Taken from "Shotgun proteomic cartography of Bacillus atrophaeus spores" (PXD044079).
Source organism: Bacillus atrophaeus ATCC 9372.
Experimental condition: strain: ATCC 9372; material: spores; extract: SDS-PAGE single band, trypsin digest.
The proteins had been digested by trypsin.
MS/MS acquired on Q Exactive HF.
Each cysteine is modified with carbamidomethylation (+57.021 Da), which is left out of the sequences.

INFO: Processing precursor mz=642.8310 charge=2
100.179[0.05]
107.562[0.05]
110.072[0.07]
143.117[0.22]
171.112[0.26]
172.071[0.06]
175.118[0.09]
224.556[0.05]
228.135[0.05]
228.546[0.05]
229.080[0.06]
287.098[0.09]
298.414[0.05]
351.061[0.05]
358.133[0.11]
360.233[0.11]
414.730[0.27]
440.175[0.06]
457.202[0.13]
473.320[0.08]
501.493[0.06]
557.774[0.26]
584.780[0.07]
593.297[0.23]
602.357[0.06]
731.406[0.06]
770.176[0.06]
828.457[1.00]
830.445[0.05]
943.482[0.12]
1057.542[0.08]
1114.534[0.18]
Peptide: VAGNDPEEIGKR (confidence 99%)
PTMs: none; Precursor mass error: +0.4 ppm; Bonds covered: 10 of 11; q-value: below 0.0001; Protein: Porphobilinogen deaminase (hemC, A0ABM5LZL0); Residues: 276-287; Protein's organism: Bacillus atrophaeus
Identified fragments:
| m/z | ion |
|---|---|
| 143.117 | a_2 |
| 171.112 | b_2 |
| 172.071 | int GN |
| 175.118 | y_1 |
| 228.135 | b_3 |
| 287.098 | int GND |
| 358.133 | int AGND |
| 360.233 | y_3 |
| 414.730 | y_7^2 |
| 440.175 | b_5-NH3 |
| 457.202 | b_5 |
| 473.320 | y_4 |
| 557.774 | y_10^2 |
| 584.780 | y_11-NH3^2 |
| 593.297 | y_11^2 |
| 602.357 | y_5 |
| 731.406 | y_6 |
| 828.457 | y_7 |
| 943.482 | y_8 |
| 1057.542 | y_9 |
| 1114.534 | y_10 |